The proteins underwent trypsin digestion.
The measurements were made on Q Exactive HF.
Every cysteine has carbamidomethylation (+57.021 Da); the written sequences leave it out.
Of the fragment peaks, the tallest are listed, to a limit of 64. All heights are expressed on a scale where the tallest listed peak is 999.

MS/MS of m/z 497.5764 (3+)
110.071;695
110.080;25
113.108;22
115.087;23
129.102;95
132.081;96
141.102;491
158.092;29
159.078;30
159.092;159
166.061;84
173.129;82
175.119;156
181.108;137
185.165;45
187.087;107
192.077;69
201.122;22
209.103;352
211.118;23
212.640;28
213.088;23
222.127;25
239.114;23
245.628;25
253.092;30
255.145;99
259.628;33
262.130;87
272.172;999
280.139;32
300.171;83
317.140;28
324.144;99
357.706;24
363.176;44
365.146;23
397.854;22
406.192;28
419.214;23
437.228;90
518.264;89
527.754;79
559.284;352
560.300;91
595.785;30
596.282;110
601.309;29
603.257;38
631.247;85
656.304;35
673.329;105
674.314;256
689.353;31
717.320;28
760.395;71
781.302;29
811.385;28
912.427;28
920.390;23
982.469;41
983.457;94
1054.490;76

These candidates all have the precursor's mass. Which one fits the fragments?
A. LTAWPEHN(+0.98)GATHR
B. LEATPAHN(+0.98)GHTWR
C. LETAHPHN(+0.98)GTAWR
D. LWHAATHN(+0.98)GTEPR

(D)

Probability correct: 98%
Fragment matches:
ion	m/z
y1	175.119
y2	272.172
y5	559.284
y6	674.314
y7	811.385
y7++	406.192
y8	912.427
y9	983.457
y10	1054.490
y10++	527.754
y11++	596.282
y11+++	397.854
b2	300.171
b3	437.228
y1-NH3	158.092
y2-NH3	255.145
y6-H2O	656.304
b3-H2O	419.214
b4-H2O++	245.628
int(GT)	159.078
int(HA-CO)	181.108
int(HA)	209.103
int(TH-CO)	211.118
int(TH)	239.114
int(HN(+0.98))	253.092
int(HAA)	280.139
int(WH)	324.144
imm(H)	110.071
imm(W)	159.092